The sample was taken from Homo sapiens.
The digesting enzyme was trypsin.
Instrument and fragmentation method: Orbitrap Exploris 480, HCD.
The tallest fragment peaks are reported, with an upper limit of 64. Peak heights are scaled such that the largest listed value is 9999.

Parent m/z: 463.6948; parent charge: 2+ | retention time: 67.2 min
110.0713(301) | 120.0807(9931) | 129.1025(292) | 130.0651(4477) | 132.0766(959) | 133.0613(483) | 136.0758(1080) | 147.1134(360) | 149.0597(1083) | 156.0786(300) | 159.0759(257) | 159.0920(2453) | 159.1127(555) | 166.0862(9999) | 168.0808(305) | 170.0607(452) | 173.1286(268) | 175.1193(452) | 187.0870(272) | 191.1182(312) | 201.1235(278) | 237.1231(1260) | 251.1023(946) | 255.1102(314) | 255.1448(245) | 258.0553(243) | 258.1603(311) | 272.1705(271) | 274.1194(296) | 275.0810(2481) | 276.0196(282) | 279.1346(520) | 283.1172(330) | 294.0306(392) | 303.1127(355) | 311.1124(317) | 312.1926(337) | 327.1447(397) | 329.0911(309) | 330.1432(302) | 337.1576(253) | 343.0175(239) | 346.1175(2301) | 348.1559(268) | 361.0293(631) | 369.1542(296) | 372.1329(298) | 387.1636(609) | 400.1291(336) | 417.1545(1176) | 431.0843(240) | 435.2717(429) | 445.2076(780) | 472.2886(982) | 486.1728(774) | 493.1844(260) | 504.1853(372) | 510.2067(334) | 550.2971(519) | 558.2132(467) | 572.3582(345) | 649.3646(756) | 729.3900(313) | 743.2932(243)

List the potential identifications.
NC[+57.0215]AASWAF - almost certain, 99%

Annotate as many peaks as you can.
y(1) 166.0862; imm(F) 120.0807; b(2) 275.0810; imm(W) 159.0920; b(3) 346.1175; y(2) 237.1231; b(4) 417.1545; b(5)-H2O 486.1728; b(5) 504.1853; int. C[+57.0215]AA 303.1127; b(4)-NH3 400.1291; b(3)-NH3 329.0911; int. SW 274.1194; int. AS 159.0759; b(2)-NH3 258.0553; b(7)-H2O 743.2932

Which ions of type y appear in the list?
y1 and y2.

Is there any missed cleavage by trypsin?
Zero missed sites.